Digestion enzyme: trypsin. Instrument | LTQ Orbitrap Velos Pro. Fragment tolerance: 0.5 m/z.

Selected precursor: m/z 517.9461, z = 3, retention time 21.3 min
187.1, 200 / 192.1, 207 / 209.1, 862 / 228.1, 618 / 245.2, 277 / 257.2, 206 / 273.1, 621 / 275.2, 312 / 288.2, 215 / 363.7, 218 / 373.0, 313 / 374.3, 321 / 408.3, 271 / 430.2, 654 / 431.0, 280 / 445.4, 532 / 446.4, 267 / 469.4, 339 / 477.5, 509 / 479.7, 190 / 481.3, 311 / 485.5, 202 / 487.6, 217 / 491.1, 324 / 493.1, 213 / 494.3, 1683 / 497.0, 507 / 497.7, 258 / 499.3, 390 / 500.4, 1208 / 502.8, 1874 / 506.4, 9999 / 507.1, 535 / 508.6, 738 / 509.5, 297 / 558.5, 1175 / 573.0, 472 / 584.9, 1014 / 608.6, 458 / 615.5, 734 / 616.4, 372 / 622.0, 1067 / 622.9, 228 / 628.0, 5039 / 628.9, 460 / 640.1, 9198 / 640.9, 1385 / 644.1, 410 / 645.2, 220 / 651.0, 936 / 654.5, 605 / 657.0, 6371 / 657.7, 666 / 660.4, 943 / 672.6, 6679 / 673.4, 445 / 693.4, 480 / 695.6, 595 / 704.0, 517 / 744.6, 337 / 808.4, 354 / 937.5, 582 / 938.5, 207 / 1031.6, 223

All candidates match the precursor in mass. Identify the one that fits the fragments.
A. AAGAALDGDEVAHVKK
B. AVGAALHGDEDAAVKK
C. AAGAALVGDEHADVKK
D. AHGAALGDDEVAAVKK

Answer: D
How many b and y ions match? 3 for A, 4 for B, 6 for C and 19 for D.

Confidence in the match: 99%
Peak identities: 209.1 (b2), 275.2 (y2), 374.3 (y3), 408.3 (b5), 445.4 (y4), 494.3 (y15^3+), 573.0 (y11^2+), 608.6 (y12^2+), 615.5 (y6), 616.4 (y6 13C), 644.1 (y13^2+), 672.6 (y14^2+), 693.4 (b8), 744.6 (y7), 808.4 (b9), 937.5 (b10), 938.5 (b10 13C), 1031.6 (y10)